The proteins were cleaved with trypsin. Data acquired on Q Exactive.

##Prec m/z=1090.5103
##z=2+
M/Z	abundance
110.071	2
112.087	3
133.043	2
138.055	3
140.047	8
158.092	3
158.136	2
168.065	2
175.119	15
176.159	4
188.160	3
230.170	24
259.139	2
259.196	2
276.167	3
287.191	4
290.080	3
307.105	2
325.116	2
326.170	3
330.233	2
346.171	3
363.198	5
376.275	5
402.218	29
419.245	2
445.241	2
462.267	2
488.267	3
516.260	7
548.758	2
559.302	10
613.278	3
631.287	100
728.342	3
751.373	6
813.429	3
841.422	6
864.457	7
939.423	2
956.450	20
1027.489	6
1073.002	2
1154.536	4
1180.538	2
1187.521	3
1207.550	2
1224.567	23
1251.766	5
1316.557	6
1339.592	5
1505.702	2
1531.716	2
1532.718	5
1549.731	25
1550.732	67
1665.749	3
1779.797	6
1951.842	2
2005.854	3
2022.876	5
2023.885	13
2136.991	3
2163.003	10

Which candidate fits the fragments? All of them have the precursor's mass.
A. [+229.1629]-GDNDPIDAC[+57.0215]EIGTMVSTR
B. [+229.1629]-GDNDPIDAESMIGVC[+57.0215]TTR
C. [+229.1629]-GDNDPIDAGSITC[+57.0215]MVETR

The answer is [+229.1629]-GDNDPIDAC[+57.0215]EIGTMVSTR, option A. Matches (b and y ions) = 19 for A, 13 for B and 14 for C.

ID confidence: almost certain, 99%
Assignments:
b4: 631.287
b2: 402.218
y14: 1549.731
intact tag: 230.170
y11: 1224.567
b7: 956.450
y1: 175.119
b3: 516.260
y8: 864.457
b10: 1316.557
b8: 1027.489
y7: 751.373
b6: 841.422
y3: 363.198
y14-NH3: 1532.718
y12: 1339.592
b1: 287.191
y1-NH3: 158.092
b9: 1187.521
immonium R-NH3: 112.087
y3-NH3: 346.171
y2: 276.167
a6: 813.429
b4-H2O: 613.278
internal C[+57.0215]E: 290.080
internal DPI: 326.170
b5: 728.342
a3: 488.267
y4: 462.267
y14-H2O: 1531.716
y11-NH3: 1207.550
b7-NH3: 939.423
a1: 259.196
y4-NH3: 445.241
immonium C(cam): 133.043
y2-NH3: 259.139